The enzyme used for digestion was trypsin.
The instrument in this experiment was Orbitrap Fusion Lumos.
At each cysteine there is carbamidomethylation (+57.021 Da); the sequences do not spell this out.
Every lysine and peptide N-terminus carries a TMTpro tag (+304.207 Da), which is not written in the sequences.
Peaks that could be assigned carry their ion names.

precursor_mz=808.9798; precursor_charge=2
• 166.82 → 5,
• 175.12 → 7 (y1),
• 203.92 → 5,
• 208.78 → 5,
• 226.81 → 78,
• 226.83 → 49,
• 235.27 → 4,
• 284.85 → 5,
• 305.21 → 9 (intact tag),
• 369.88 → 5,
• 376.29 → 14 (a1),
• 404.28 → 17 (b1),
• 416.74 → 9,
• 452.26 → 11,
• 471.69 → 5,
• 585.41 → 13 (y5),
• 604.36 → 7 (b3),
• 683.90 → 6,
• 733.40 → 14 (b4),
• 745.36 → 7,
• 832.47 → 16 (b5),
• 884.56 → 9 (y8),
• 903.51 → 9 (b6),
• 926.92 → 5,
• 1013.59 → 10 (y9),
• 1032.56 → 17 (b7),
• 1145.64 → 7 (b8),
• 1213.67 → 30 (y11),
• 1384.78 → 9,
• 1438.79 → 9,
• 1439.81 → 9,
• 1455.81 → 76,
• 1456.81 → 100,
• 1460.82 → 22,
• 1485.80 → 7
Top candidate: VAEEVAELLLAR
Est. probability: 99%
Modified residues: only the fixed ones
Molecular formula: C66[13C]7H126N16[15N]2O22
Matched intensity: 29%
Bond coverage: 8 of 11
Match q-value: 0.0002
Order taken from the database: A2-E3, L9-A11